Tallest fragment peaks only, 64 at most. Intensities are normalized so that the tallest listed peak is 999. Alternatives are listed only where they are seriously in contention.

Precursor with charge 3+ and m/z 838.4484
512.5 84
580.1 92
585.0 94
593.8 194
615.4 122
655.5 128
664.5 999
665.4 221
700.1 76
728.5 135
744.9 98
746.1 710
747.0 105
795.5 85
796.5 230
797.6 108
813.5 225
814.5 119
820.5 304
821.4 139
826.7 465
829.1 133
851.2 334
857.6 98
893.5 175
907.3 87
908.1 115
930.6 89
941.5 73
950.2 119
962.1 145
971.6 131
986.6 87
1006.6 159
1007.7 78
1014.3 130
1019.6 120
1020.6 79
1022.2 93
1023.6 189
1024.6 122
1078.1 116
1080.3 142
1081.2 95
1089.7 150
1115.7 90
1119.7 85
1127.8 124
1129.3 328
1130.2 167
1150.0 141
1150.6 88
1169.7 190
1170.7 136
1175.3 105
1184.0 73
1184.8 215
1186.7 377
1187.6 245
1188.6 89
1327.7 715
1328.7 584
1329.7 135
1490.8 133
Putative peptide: QKPAFQLPIYPDEEELQQVLK, 0.99
Modified residues: none
Molecular formula: C116H181N27O35
Theoretical neutral mass: 2512.3213 Da
Mass error: +0.8 ppm
Share of listed intensity explained: 63%
Bonds covered: 13 of 20
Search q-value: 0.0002
Species: Ceratopteris richardii
Precursor neutral mass: 2512.323 Da
Order not fixed by the main ion series: Q1-K2, P3-F5, Q6-L7, P8-I9, P11-D12, L20-K21
Explained peaks:
512.5 → b9^2+
585.0 → b10-H2O^2+
593.8 → b10^2+
615.4 → y5
664.5 → y11^2+
700.1 → b12^2+
728.5 → y6
746.1 → y12^2+
795.5 → b7-H2O
813.5 → b7
814.5 → b7 isotope
829.1 → b14^2+
851.2 → y14^2+
857.6 → y7
893.5 → b15^2+ or b8-NH3
950.2 → b16^2+
971.6 → y16^2+
986.6 → y8
1006.6 → b9-NH3
1007.7 → b9-NH3 isotope
1014.3 → b17^2+
1023.6 → b9
1024.6 → b9 isotope
1078.1 → b18^2+
1115.7 → y9
1127.8 → b19^2+
1129.3 → y19^2+
1175.3 → b20-H2O^2+
1186.7 → b10
1187.6 → b10 isotope
1327.7 → y11
1328.7 → y11 isotope
1490.8 → y12

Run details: Sample origin: Ceratopteris richardii. Sample details: run type: fraction series; material: frond extract; extract: native extract, size exclusion chromatography. The peptides result from digestion with trypsin. Tandem mass spectra were obtained on Orbitrap Fusion. Fragment masses are of low resolution, good to about 0.5 m/z.